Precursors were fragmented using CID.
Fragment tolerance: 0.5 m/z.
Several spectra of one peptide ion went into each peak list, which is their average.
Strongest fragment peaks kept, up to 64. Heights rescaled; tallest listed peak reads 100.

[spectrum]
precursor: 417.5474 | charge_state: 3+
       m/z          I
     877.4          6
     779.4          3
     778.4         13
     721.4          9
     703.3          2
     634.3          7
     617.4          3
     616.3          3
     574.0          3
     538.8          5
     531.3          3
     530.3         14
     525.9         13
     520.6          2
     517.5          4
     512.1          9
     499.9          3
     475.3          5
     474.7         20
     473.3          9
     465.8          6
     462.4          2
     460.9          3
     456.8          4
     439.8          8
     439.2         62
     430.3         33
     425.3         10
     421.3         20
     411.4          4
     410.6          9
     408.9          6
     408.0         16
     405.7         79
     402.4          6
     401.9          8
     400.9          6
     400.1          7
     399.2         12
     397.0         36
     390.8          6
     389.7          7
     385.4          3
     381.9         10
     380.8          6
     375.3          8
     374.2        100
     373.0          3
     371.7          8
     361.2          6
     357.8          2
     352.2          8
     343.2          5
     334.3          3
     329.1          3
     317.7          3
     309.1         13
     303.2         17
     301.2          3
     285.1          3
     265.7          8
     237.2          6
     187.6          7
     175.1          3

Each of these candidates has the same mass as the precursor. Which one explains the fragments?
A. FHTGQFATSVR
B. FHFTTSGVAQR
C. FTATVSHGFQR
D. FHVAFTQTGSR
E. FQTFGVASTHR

It is B, FHFTTSGVAQR.

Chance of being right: 99%
Peak labels: 175.1 -> y1, 265.7 -> y5(2+), 303.2 -> y2, 317.7 -> b5(2+), 352.2 -> b6-18(2+), 361.2 -> b6(2+), 374.2 -> y3, 375.3 -> y3 13C, 389.7 -> b7(2+), 410.6 -> y8(2+), 430.3 -> b8-18(2+), 439.2 -> b8(2+), 473.3 -> y4, 474.7 -> b9(2+), 530.3 -> y5, 531.3 -> y5 13C, 538.8 -> b10(2+), 616.3 -> b5-18, 617.4 -> y6, 634.3 -> b5, 703.3 -> b6-18, 721.4 -> b6, 778.4 -> b7, 779.4 -> b7 13C, 877.4 -> b8